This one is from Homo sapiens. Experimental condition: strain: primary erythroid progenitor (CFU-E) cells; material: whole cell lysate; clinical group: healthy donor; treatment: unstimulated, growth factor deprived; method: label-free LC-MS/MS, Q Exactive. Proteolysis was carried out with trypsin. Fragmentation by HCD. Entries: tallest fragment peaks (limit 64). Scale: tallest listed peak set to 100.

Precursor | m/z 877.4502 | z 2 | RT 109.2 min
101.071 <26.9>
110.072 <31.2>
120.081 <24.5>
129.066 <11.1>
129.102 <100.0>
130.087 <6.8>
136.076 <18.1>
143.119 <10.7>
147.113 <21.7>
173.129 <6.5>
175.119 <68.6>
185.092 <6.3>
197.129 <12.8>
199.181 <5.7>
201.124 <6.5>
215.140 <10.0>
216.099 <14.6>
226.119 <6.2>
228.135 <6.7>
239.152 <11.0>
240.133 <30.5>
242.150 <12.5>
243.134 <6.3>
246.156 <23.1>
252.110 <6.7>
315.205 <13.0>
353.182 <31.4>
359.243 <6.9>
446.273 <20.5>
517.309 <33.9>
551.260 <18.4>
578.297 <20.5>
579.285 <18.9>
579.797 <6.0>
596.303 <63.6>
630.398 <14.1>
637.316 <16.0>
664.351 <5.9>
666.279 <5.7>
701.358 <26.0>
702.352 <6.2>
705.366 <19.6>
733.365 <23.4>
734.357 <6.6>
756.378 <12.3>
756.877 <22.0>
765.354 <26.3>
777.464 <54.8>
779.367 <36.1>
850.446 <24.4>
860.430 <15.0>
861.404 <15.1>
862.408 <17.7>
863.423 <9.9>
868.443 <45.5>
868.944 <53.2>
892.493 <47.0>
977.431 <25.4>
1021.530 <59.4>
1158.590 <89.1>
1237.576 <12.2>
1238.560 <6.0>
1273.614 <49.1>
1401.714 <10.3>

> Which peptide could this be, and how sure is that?
[-17.0265]-QLQKDHEDFLASLAR, very strong

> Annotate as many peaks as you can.
1158.590 = y10, 175.119 = y1, 596.303 = b5, 1021.530 = y9, 777.464 = y7, 868.944 = precursor-17^2, 1273.614 = y11, 892.493 = y8, 868.443 = precursor-18^2, 517.309 = y5, 353.182 = b3, 110.072 = Imm-H, 101.071 = Imm-Q, 701.358 = y12^2, 977.431 = b8, 120.081 = Imm-F, 733.365 = b6, 246.156 = y2, 756.877 = y13-17^2, 446.273 = y4, 578.297 = b5-18, 705.366 = a6, 579.285 = b5-17, 862.408 = b7, 637.316 = y11^2, 630.398 = y6, 197.129 = a2, 242.150 = int(LQ), 756.378 = y13-18^2, 1237.576 = b10, 1401.714 = y12, 359.243 = y3, 173.129 = int(SL-28), 201.124 = int(SL), 579.797 = y10^2

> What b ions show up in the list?
b3, b5, b6, b7, b8 and b10.

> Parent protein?
Spectrin alpha chain, erythrocytic 1 (SPTA1, P02549), residues 2080 to 2094.

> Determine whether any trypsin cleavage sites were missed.
Uncut after K4; total 1.

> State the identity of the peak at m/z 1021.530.
The ion at m/z 1021.530 is y9, corresponding to the last 9 residues (EDFLASLAR), charge 1+.